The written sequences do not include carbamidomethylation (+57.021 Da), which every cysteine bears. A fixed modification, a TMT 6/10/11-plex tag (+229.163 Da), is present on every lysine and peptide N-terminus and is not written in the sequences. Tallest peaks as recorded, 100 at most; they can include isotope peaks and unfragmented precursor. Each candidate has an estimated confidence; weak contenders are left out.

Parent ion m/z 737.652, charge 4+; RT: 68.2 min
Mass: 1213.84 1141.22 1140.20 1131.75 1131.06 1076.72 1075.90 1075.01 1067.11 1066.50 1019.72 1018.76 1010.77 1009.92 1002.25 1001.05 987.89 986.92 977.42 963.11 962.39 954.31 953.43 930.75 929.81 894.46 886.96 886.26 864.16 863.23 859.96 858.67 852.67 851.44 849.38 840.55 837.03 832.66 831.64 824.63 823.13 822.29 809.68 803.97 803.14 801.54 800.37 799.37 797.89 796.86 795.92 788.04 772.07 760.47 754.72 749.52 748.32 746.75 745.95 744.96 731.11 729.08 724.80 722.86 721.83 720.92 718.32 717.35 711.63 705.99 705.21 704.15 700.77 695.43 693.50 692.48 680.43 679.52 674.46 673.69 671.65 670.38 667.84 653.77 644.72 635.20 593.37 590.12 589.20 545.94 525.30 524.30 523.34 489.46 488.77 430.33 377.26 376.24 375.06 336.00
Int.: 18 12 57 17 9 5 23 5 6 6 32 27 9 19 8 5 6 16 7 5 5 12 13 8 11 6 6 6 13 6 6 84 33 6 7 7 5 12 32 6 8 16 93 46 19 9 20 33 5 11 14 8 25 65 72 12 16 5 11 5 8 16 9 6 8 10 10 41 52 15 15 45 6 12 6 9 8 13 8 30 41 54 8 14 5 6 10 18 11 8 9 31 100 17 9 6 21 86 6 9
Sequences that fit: {"TVYVGNLNSQTTTADQLLEFFK": "99%"}
Chemical formula: C128[13C]8H213N29[15N]2O41 | Intensity explained: 33% | Cleavages seen: 14 of 21 | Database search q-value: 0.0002 | Species: Homo sapiens | Measured neutral mass: 2946.579 Da
Explained peaks: y1 = 376.24, y1 iso1 = 377.26, b2 = 430.33, y2 = 523.34, y2 iso1 = 524.30, b3 = 593.37, y3 = 670.38, b4 = 692.48, b11(2+) = 704.15, y10(2+) = 720.92, b12(2+) = 754.72, y4 = 799.37, y4 iso1 = 800.37, y12(2+) = 822.29, b14-H2O(2+) = 831.64, b14(2+) = 840.55, y5-H2O = 894.46, y14(2+) = 929.81, y15(2+) = 986.92, b17(2+) = 1018.76, b18(2+) = 1075.01

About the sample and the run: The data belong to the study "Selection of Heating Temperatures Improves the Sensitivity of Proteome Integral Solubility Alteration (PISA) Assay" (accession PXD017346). The sample was prepared from Homo sapiens. Enzymatic digestion was performed using trypsin. The mass spectrometer used was Orbitrap Fusion, with CID as the fragmentation method. Fragments were measured at unit resolution, so match them within 0.5 m/z.